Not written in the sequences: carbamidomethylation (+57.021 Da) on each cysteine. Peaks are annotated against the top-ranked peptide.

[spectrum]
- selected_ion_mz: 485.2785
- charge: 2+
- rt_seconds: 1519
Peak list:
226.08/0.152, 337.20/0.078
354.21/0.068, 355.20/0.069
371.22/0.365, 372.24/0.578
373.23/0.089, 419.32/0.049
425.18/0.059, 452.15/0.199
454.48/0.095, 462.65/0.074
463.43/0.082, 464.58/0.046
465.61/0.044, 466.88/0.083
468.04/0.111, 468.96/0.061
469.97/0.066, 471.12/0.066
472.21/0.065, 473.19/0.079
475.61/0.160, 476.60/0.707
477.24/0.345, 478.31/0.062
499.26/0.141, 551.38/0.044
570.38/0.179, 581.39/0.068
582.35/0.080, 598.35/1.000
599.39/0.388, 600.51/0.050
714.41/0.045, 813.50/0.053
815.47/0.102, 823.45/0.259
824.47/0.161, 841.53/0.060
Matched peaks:
y3: 372.24
y5: 599.39
y6: 714.41
y7: 813.50
b3: 371.22
b4: 499.26
b5: 598.35
b7: 823.45
y3-NH3: 355.20
y5-NH3: 582.35
a5: 570.38
prec-H2O²⁺: 476.60
prec-NH3²⁺: 477.24
y3 13C: 373.23
y5 13C: 600.51
b7 13C: 824.47
Top hit: RVDQVPQK - almost certain
Mods: none; Formula: C41H72N14O13; Calculated mass: 968.5403 Da; Precursor error: +2.2 ppm; Explained intensity: 70%; Bonds covered: 6 of 7; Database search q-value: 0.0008; Protein match: Sp110 nuclear body protein (SP110, Q9HB58); Protein positions: 314-321; Neutral mass: 968.542 Da; Order not fixed by the main ion series: P6-Q7

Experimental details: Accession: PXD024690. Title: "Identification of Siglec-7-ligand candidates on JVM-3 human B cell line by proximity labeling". The sample comes from Homo sapiens. Protein cleavage by trypsin. These are CID spectra acquired on LTQ Orbitrap Elite. MS2 resolution: low (0.5 m/z tolerance).